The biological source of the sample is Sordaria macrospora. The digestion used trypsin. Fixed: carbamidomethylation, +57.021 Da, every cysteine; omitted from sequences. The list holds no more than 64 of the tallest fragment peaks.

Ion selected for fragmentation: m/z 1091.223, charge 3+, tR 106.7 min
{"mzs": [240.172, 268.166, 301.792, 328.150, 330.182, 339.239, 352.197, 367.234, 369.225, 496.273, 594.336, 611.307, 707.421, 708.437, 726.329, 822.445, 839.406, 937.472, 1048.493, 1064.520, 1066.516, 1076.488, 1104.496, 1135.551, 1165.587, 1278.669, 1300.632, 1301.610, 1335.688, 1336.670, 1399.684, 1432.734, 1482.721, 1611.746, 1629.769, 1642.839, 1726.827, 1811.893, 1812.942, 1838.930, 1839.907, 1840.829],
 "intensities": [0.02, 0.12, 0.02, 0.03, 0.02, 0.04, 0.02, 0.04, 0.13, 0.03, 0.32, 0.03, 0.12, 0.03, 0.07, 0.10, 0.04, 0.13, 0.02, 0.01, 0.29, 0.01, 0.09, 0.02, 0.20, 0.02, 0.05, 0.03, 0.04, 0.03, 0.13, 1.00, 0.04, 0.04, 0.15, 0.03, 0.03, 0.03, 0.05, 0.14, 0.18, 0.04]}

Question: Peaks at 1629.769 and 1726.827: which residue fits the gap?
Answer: They sit 97.058 apart, and that matches proline (P) (residue mass 97.053).

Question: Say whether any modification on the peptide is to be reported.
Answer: None to report.

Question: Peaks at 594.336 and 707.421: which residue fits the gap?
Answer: Difference 113.085, in line with leucine or isoleucine (L/I) (residue mass 113.084).

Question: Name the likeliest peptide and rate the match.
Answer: ISFEDLFDHPVVTEPIPGLVEDDIPQPPR, probability 99%

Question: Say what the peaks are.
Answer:
y3	369.225
y5	594.336
y6	707.421
y7	822.445
y8	937.472
y9	1066.516
y10	1165.587
y11	1278.669
y12	1335.688
y13	1432.734
b9	1104.496
b11	1300.632
b12	1399.684
b14	1629.769
b15	1726.827
b16	1839.907
y3-NH3	352.197
y9-H2O	1048.493
b3-H2O	330.182
b13-H2O	1482.721
b14-H2O	1611.746
int IPG	268.166
int TEP	328.150
int PGLV	367.234
int PGLVE	496.273
int PGLVED	611.307

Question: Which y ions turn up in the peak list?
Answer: y3, y5, y6, y7, y8, y9, y10, y11, y12 and y13.